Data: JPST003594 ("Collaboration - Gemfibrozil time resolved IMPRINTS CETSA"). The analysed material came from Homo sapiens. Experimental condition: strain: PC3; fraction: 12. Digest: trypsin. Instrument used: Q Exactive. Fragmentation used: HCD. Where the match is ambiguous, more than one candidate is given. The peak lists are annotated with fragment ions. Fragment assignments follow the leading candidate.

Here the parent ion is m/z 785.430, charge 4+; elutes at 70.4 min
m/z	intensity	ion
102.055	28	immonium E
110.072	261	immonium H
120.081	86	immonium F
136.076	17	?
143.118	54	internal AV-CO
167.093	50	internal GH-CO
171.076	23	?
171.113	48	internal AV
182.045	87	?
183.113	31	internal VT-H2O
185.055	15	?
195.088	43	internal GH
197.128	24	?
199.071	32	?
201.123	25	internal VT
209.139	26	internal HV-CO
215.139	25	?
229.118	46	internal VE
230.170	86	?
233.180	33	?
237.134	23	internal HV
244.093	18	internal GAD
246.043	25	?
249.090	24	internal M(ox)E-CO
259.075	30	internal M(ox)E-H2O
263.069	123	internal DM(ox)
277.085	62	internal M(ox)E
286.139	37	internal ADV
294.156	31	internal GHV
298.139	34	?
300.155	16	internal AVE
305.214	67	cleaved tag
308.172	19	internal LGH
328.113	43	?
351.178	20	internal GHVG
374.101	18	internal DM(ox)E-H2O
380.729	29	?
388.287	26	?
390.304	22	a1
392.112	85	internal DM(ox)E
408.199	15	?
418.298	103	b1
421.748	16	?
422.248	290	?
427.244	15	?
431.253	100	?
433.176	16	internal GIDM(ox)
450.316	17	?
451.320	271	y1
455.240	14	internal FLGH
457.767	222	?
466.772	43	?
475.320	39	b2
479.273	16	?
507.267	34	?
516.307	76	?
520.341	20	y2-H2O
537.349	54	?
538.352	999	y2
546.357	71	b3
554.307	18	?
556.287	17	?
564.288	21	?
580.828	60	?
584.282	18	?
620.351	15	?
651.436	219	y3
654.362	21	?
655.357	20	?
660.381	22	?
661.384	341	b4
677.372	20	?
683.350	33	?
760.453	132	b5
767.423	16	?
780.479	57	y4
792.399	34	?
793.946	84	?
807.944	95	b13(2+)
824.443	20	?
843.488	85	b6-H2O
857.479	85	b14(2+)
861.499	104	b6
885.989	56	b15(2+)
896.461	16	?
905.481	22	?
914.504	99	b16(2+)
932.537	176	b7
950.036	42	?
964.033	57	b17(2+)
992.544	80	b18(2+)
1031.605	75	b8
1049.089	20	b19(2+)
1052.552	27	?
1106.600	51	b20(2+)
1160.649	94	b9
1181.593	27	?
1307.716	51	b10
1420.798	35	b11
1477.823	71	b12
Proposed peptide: (tmtpro)-LGADVTAVEFLGHVGGVGIDM(ox)EISK(tmtpro)
Certainty: firm, 99%
PTMs: a TMTpro tag on the N-terminus, oxidation on M21 and a TMTpro tag on K25; Elemental formula: C127[13C]14H230N30[15N]4O43S; Share of listed intensity explained: 71%; Backbone bonds with an ion: 24 of 24; Source protein: Dihydrolipoyl dehydrogenase, mitochondrial (DLD, P09622); Protein's organism: Homo sapiens